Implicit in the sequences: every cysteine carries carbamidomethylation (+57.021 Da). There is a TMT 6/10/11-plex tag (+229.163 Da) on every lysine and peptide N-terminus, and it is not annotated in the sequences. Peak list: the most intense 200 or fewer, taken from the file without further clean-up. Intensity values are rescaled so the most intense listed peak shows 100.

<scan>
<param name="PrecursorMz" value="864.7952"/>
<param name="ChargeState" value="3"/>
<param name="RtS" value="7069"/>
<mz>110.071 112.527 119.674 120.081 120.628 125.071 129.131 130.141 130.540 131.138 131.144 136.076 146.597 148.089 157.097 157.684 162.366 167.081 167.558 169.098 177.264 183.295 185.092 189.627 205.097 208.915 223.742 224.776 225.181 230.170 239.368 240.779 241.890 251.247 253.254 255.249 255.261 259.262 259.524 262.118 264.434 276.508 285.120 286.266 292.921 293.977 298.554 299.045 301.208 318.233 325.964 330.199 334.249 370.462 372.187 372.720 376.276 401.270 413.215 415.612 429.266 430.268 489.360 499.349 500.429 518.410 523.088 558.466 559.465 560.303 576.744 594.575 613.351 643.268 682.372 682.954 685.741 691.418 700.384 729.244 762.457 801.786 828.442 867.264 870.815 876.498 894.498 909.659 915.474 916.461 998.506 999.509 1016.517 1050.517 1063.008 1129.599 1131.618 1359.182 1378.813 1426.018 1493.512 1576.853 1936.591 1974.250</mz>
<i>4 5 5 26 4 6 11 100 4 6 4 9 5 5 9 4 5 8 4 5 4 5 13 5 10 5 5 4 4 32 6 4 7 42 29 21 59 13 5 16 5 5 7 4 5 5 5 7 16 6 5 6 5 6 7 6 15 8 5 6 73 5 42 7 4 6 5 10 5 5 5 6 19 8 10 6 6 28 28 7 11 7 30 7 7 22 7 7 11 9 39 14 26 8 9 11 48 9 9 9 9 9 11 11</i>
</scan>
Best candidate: AQPSSQSTIFGGAPSANASDLK
Probability: 99%
Close rivals: n/a
Mods: only the fixed ones; Chemical formula: C106[13C]8H184N28[15N]2O38; Theoretical neutral mass: 2591.3597 Da; Error: +1.6 ppm; Cleavages seen: 14 of 21; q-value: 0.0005; Protein: Microtubule-associated protein Jupiter (MGAL_10B036561, A0A8B6CE16); Position in protein: 435-456; Organism: Mytilus galloprovincialis; Order taken from the database: P3-S4, F10-A13, P14-A16, S19-D20
Assignments: immonium F 120.081 | tag reporter 129.131 | tag reporter 130.141 | tag reporter 131.138 | tag reporter 131.144 | internal PS-CO 157.097 | internal PS-H2O 167.081 | internal AP 169.098 | internal PS 185.092 | internal FG 205.097 | intact tag 230.170 | internal FGG 262.118 | b1 301.208 | y1 376.276 | a2 401.270 | b2 429.266 | b2 M+1 430.268 | y2 489.360 | b4 613.351 | b5-H2O 682.372 | y4 691.418 | b5 700.384 | y5 762.457 | b6 828.442 | y6 876.498 | b7 915.474 | b8-H2O 998.506 | b8-H2O M+1 999.509 | b8 1016.517 | b9 1129.599 | y9 1131.618 | y14 1576.853

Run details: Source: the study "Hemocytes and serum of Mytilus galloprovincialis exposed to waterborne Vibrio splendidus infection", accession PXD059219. Sampled organism(s): Mytilus galloprovincialis. Recorded for this sample: run type: fraction series; material: hemocytes; tmt mix: 5 control and 5 Vibrio splendidus infected pools; fraction: high pH fraction 6. Peptides were produced with trypsin as the protease. Data were collected on LTQ Orbitrap Elite.